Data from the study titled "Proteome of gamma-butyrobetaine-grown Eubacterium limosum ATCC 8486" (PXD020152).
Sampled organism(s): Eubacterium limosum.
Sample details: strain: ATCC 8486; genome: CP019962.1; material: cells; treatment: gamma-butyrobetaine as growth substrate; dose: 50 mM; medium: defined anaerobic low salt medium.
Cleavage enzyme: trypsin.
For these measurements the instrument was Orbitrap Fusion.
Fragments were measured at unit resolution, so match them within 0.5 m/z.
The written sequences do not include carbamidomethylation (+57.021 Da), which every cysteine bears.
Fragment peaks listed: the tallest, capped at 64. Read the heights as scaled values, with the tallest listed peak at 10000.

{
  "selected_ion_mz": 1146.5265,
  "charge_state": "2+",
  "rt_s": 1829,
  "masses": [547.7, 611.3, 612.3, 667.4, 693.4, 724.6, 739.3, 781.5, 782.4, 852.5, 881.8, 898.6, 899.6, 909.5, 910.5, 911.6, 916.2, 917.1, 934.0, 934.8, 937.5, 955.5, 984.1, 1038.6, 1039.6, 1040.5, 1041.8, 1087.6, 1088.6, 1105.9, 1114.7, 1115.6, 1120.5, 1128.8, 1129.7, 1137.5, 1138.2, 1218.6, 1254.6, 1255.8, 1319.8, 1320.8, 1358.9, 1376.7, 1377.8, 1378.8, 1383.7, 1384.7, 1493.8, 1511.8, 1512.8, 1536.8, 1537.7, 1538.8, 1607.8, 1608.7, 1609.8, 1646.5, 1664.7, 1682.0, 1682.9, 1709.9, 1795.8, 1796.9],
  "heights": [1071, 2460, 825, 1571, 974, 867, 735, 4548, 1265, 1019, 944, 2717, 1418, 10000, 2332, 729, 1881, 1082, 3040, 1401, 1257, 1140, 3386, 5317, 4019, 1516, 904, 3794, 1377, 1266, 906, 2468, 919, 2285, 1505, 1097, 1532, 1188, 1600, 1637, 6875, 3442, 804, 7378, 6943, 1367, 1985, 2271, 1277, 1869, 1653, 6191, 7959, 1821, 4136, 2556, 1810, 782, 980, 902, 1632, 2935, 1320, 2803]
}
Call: YYVASTACGPALEGAGLTM[Oxidation]GMR
Probability correct: 0.60
Next best: YYVASTACGPALEGAGLTMGM[Oxidation]R (prob. 0.40)
These differ only in where the modification sits.
Precursor neutral mass: 2291.038 Da
Peak identities for the first candidate: 611.3 -> y5, 724.6 -> y6, 781.5 -> y7, 852.5 -> y8, 909.5 -> y9, 1038.6 -> y10, 1319.8 -> y13, 1376.7 -> y14, 1536.8 -> y15, 1607.8 -> y16, 1795.8 -> y18, 898.6 -> y18^2, 934.0 -> y19^2, 1254.6 -> b12, 1383.7 -> b13, 1511.8 -> b15, 1682.0 -> b17, 667.4 -> b6-18, 739.3 -> b7-17, 955.5 -> b9-18, 1493.8 -> b15-18, 1137.5 -> p-18^2, 612.3 -> y5 M+1, 782.4 -> y7 M+1, 910.5 -> y9 M+1, 1039.6 -> y10 M+1, 1320.8 -> y13 M+1, 1377.8 -> y14 M+1, 1512.8 -> b15 M+1, 1608.7 -> y16 M+1